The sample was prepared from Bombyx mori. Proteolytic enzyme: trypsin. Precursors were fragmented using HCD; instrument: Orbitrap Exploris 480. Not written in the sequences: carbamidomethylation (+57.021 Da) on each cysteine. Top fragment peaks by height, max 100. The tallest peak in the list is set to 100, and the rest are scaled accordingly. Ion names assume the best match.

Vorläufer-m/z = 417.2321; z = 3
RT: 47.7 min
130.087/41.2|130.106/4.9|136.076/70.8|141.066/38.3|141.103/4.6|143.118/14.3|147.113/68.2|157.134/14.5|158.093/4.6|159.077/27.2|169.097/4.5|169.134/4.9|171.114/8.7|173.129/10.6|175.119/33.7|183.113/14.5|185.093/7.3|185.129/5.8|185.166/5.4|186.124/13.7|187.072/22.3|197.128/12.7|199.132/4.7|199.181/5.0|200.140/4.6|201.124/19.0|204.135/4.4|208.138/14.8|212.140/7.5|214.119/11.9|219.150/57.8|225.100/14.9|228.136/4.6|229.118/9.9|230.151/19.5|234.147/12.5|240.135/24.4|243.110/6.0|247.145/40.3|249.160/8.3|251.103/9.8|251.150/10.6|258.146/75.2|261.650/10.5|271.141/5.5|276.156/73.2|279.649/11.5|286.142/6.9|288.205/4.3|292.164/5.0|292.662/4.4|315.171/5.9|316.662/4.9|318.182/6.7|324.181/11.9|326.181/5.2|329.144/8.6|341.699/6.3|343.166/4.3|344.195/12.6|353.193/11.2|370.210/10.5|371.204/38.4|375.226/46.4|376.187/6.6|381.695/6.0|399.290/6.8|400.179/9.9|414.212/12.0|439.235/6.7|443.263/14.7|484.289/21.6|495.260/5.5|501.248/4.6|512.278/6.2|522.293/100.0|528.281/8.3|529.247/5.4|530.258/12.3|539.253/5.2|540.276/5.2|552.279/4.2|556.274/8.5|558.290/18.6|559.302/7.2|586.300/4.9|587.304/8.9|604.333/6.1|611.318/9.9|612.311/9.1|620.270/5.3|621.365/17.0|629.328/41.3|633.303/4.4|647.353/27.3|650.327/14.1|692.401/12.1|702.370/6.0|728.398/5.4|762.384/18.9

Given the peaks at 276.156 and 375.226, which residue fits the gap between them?
A residue mass of 99.068, that of valine (V), matches the observed gap of 99.070.

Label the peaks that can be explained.
147.113 is y1; 276.156 is y2; 375.226 is y3; 522.293 is y4; 261.650 is y4²⁺; 621.365 is y5; 692.401 is y6; 230.151 is b2; 344.195 is b3; 443.263 is b4; 558.290 is b5; 279.649 is b5²⁺; 629.328 is b6; 315.171 is b6²⁺; 728.398 is b7; 130.087 is y1-NH3; 258.146 is y2-H2O; 604.333 is y5-NH3; 212.140 is b2-H2O; 326.181 is b3-H2O; 540.276 is b5-H2O; 611.318 is b6-H2O; 286.142 is int(VDA); 318.182 is int(AVF); 329.144 is int(NVD); 376.187 is int(FVE)

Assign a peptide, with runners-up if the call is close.
TKNVDAVFVEK [confident, 99%]

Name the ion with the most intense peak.
m/z 522.293 is y4: the last 4 residues (FVEK), charge 1+.